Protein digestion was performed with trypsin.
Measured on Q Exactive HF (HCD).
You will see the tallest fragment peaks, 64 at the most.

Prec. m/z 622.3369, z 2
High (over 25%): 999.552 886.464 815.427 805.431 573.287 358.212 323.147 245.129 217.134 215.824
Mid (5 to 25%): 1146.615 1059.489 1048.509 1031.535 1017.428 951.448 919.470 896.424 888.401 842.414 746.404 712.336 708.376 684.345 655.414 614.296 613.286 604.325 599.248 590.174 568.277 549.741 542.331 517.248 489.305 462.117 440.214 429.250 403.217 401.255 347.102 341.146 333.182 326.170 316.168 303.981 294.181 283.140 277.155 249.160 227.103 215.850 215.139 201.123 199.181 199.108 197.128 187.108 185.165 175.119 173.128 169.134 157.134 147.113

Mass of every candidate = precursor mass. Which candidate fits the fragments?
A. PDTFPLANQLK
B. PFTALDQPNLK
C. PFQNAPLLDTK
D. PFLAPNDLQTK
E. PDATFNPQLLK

D, peptide PFLAPNDLQTK. Matching the b and y ions to the spectrum gives 2 for A, 4 for B, 4 for C, 10 for D and 2 for E.

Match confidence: near certain, 99%
Ions assigned: [(147.113, "y1"), (217.134, "a2"), (245.129, "b2"), (283.140, "int. APN"), (358.212, "b3"), (401.255, "a4"), (429.250, "b4"), (440.214, "int. PNDL"), (489.305, "y4"), (568.277, "int. PNDLQ"), (604.325, "y5"), (815.427, "y7"), (886.464, "y8"), (999.552, "y9"), (1146.615, "y10")]